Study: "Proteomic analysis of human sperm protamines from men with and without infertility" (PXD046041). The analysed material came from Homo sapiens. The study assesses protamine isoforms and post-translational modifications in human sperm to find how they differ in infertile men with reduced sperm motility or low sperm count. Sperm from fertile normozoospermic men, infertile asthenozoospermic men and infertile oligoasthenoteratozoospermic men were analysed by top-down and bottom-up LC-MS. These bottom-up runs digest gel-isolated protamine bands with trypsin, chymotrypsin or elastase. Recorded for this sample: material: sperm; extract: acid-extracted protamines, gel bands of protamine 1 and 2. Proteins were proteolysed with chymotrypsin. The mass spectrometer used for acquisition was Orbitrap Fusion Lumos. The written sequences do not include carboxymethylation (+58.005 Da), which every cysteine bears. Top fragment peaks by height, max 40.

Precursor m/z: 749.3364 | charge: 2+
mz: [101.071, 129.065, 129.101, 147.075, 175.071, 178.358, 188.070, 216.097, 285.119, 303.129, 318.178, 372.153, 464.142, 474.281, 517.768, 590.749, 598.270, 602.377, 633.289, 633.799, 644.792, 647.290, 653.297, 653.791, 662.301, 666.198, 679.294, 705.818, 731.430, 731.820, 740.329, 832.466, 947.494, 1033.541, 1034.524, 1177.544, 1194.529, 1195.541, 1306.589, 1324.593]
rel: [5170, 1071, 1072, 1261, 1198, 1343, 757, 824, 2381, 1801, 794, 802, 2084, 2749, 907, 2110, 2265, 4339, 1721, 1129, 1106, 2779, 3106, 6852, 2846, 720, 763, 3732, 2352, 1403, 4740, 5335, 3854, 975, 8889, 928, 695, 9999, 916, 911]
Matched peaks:
immonium Q	101.071
a_2	147.075
b_2	175.071
int SQ	216.097
b_3-H2O	285.119
b_3	303.129
y_2	318.178
b_4	464.142
y_3	474.281
y_8 2+	517.768
b_10 2+	590.749
y_9 2+	598.270
y_4	602.377
b_11 2+	647.290
y_10-H2O 2+	653.297
y_10-NH3 2+	653.791
y_10 2+	662.301
b_6	666.198
y_11 2+	705.818
prec-H2O 2+	740.329
y_6	832.466
y_7	947.494
y_8	1034.524
y_9	1195.541
First choice: SSQCSN[+0.9840]TEKRLW, 99%
PTMs: deamidation on N6
Elemental formula: C61H96N18O24S
Calculated mass: 1496.6566 Da
Intensity explained: 82%
Bond coverage: 10 of 11
Measured neutral mass: 1496.658 Da
Order not fixed by the main ion series: T7-E8